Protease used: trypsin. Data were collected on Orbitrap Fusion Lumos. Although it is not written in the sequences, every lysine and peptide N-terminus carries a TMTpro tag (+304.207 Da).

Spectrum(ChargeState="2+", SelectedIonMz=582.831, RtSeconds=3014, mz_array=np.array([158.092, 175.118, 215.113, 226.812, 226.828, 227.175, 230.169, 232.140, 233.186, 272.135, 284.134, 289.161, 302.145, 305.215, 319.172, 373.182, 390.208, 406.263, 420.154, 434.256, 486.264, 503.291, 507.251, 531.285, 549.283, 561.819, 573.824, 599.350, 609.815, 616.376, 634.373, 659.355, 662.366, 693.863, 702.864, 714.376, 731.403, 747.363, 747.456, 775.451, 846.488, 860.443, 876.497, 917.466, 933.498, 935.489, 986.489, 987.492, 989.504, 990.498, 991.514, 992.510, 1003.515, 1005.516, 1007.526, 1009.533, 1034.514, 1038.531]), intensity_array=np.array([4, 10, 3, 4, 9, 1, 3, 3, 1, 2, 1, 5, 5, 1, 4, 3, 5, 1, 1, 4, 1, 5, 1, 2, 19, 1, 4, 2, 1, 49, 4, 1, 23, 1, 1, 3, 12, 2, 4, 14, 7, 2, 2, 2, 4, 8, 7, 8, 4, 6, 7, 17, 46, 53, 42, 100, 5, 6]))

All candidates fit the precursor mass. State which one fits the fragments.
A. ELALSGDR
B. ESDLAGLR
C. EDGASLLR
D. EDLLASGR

Best fit: D

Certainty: near certain, 99%
Interpreted peaks: 158.09: y1-NH3, 175.12: y1, 215.11: y2-NH3, 232.14: y2, 302.15: y3-NH3, 305.22: tag ion, 319.17: y3, 373.18: y4-NH3, 390.21: y4, 406.26: a1, 434.26: b1, 486.26: y5-NH3, 503.29: y5, 549.28: b2, 573.82: p-H2O²⁺, 599.35: y6-NH3, 616.38: y6, 634.37: a3, 662.37: b3, 714.38: y7-NH3, 731.40: y7, 747.46: a4, 775.45: b4, 846.49: b5